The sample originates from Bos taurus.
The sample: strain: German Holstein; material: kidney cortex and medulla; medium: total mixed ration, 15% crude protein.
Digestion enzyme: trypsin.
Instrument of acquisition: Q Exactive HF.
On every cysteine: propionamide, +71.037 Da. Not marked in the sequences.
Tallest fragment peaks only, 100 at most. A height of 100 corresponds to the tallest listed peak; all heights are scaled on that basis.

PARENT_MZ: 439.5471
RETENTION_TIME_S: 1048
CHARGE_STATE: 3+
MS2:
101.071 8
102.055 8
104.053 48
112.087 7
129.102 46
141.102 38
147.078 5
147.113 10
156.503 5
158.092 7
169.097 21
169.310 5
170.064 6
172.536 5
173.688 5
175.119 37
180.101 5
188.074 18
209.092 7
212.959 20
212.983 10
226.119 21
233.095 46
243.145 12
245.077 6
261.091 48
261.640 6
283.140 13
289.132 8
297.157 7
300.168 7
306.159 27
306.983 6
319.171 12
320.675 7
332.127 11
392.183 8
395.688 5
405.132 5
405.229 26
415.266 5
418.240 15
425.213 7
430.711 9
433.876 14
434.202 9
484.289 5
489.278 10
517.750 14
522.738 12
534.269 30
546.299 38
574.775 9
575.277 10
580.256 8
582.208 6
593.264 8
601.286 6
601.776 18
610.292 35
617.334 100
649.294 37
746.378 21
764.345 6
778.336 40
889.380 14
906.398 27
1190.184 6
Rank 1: PANKQEDEVMR (99%)
Modifications: none; Molecular formula: C53H89N17O20S; Calculated mass: 1315.6190 Da; Precursor error: +0.3 ppm; Cleavages seen: 10 of 10; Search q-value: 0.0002; Source protein: Actin-related protein 2/3 complex subunit 3 (ARPC3, Q3T035); Residues: 120-130; Protein's organism: Bos taurus; Order not shown by the fragments: none
Annotated peaks: 101.071: immonium Q; 102.055: immonium E; 104.053: immonium M; 112.087: immonium R-NH3; 141.102: a2+; 158.092: y1-NH3+; 169.097: b2+; 175.119: y1+; 243.145: internal NK; 245.077: internal ED; 261.640: b5-NH3++; 283.140: b3+; 289.132: y2-NH3+; 306.159: y2+; 392.183: b7++; 405.229: y3+; 433.876: precursor-NH3+++; 517.750: y8++; 534.269: y4+; 574.775: y9++; 575.277: y9++ isotope; 601.286: y10-H2O++; 601.776: y10-NH3++; 610.292: y10++; 649.294: y5+; 778.336: y6+; 889.380: y7-NH3+; 906.398: y7+